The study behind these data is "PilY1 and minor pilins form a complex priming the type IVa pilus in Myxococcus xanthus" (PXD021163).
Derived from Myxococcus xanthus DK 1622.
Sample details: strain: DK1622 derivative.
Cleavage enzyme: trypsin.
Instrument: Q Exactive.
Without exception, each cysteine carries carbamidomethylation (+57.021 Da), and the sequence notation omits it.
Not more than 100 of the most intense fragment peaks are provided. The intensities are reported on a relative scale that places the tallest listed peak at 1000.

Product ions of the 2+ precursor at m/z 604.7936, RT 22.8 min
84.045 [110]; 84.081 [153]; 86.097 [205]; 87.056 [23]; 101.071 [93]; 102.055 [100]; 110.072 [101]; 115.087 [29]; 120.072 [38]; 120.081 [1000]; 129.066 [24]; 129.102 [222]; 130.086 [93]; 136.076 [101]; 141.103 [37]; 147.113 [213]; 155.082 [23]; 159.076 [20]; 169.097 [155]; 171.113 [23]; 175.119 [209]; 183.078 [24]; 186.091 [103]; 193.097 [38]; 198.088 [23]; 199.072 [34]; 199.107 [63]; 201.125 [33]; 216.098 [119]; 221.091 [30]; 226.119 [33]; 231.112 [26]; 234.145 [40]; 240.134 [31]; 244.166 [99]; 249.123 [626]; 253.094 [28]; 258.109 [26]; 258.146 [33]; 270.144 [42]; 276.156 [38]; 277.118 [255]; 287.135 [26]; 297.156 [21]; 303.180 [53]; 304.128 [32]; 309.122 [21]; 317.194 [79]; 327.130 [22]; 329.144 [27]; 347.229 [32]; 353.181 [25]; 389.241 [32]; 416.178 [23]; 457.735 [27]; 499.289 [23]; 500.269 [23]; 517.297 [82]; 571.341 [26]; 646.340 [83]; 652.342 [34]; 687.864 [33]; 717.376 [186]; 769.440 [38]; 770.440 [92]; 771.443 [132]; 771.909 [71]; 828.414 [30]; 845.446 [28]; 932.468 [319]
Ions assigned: 147.113: y1+ | 276.156: y2+ | 389.241: y3+ | 517.297: y4+ | 646.340: y5+ | 717.376: y6+ | 932.468: y8+ | 277.118: b2+ | 129.102: y1-H2O+ | 130.086: y1-NH3+ | 258.146: y2-H2O+ | 499.289: y4-H2O+ | 500.269: y4-NH3+ | 828.414: y7-NH3+ | 457.735: y8-H2O++ | 249.123: a2+ | 198.088: SQ-H2O internal | 216.098: SQ internal | 258.109: EQ internal | 287.135: SQA internal | 329.144: QAE internal | 416.178: ESQA internal | 84.045: immonium E-H2O | 84.081: immonium K-NH3 | 86.097: immonium L/I | 101.071: immonium Q | 102.055: immonium E | 120.081: immonium F
ID: FESQAEQLEK (prob. 99%)
Chemical formula: C52H81N13O20; Calculated monoisotopic mass: 1207.5721 Da; Precursor error: +0.5 ppm; Share of listed intensity explained: 66%; Bonds covered: 7 of 9; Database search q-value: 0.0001; Protein's organism: Myxococcus xanthus; Observed mass: 1207.573 Da